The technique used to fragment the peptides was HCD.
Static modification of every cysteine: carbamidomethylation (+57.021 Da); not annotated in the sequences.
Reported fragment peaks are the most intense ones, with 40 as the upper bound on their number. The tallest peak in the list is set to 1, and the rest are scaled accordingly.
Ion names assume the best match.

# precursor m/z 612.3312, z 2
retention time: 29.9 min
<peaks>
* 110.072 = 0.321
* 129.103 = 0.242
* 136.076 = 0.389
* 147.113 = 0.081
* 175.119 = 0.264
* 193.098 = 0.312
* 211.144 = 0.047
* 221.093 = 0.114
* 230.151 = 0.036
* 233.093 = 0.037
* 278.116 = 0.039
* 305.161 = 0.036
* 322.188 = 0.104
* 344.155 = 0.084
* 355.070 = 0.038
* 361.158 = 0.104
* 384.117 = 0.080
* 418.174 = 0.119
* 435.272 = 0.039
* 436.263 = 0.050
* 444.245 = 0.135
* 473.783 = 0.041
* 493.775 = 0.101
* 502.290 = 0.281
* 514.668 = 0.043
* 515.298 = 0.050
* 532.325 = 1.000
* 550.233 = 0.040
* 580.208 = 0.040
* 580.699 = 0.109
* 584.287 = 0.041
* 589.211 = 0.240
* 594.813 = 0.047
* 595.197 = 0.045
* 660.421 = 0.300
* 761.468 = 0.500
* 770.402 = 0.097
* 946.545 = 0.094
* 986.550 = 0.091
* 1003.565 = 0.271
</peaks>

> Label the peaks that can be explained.
175.12 [y1], 322.19 [y2], 435.27 [y3], 532.33 [y4], 660.42 [y5], 761.47 [y6], 946.55 [y8], 473.78 [y8²⁺], 1003.57 [y9], 502.29 [y9²⁺], 221.09 [b2], 278.12 [b3], 305.16 [y2-NH3], 515.30 [y4-NH3], 436.26 [y7-H2O²⁺], 986.55 [y9-NH3], 493.78 [y9-NH3²⁺], 193.10 [a2], 211.14 [internal PI], 230.15 [internal TK], 344.16 [internal GGQT], 136.08 [imm(Y)]

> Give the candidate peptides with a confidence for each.
1) GYGGQTKPIFR - 0.99